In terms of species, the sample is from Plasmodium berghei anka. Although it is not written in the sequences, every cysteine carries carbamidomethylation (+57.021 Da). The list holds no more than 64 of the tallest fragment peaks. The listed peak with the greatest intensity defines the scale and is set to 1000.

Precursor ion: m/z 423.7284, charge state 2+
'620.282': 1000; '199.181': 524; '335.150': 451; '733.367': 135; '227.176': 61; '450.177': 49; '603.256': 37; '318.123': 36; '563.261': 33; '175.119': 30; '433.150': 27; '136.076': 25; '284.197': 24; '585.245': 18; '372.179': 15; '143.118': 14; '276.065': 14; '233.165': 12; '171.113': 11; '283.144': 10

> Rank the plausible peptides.
1. LIGLDCR (99%)

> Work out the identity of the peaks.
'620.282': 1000 [y5]; '199.181': 524 [a2]; '335.150': 451 [y2]; '733.367': 135 [y6]; '227.176': 61 [b2]; '450.177': 49 [y3]; '603.256': 37 [y5-NH3]; '318.123': 36 [y2-NH3]; '563.261': 33 [y4]; '175.119': 30 [y1]; '433.150': 27 [y3-NH3]; '136.076': 25 [n/a]; '284.197': 24 [b3]; '585.245': 18 [n/a]; '372.179': 15 [n/a]; '143.118': 14 [IG-CO internal]; '276.065': 14 [DC internal]; '233.165': 12 [n/a]; '171.113': 11 [IG internal]; '283.144': 10 [n/a]

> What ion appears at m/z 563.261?
The annotation at m/z 563.261 is y4, which stands for the last 4 residues (LDCR), charge 1+.

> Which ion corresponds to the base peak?
mz=620.282; ion=y5; description=the last 5 residues (GLDCR), charge 1+

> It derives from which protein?
Enolase (ENO, A0A509AQ68), residues 79 to 85.

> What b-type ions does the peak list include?
b2 and b3.